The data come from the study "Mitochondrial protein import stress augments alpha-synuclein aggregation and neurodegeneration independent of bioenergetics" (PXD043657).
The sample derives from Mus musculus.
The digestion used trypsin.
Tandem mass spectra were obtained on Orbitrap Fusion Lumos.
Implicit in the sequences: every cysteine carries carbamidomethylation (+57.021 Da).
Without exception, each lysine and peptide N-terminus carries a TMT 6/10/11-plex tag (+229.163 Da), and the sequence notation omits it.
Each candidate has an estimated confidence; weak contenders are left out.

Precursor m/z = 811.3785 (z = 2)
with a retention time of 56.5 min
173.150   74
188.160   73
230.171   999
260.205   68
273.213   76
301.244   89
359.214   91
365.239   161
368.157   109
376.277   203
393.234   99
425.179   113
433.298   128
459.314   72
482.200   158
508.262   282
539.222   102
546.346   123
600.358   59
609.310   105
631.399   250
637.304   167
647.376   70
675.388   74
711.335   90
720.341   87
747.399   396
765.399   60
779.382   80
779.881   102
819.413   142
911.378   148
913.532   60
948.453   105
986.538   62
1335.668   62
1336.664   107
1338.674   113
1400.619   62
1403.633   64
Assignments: 376.277 = y1 +K | 433.298 = y2 +G | 359.214 = b1 +E | 911.378 = b6 | 647.376 = y4-CH4SO | 230.171 = intact tag
Best hit: EGCYGDMM(ox)GK [low]; EGCYGDM(ox)MGK [low]
Precursor neutral mass: 1620.742 Da